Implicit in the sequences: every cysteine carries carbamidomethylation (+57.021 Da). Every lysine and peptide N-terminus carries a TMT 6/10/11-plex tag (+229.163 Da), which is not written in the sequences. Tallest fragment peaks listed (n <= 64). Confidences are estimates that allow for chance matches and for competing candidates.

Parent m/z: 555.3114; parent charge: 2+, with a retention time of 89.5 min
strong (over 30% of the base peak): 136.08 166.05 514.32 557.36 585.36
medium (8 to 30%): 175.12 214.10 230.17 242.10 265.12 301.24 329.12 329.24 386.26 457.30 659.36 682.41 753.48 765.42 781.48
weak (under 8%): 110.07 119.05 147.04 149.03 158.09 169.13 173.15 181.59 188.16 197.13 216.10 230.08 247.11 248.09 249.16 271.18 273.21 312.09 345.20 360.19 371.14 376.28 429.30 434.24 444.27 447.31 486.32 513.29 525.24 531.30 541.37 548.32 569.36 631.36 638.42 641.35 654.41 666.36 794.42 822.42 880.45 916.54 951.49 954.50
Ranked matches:
* DVSQYIR (0.90)
PTMs: only the fixed ones | Elemental formula: C46[13C]4H81N12[15N]O15 | Explained intensity: 19% | Backbone bonds with an ion: 6 of 6
Fragment ions:
136.08	imm(Y)
230.17	intact tag
659.36	b4
765.42	y6
175.12	y1
345.20	b1
531.30	b3
631.36	a4
822.42	b5
794.42	a5
444.27	b2
513.29	b3-H2O
666.36	y5
641.35	b4-H2O
271.18	y2-NH3
434.24	y3-NH3
158.09	y1-NH3

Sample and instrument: The analysed material came from Sus scrofa domesticus. Sample details: material: lung tissue; tmt mix: control and hydrogen sulfide inhalation lung samples; fraction: fraction 4. Cleaved with trypsin. How were the spectra acquired? On Orbitrap Fusion Lumos, using HCD.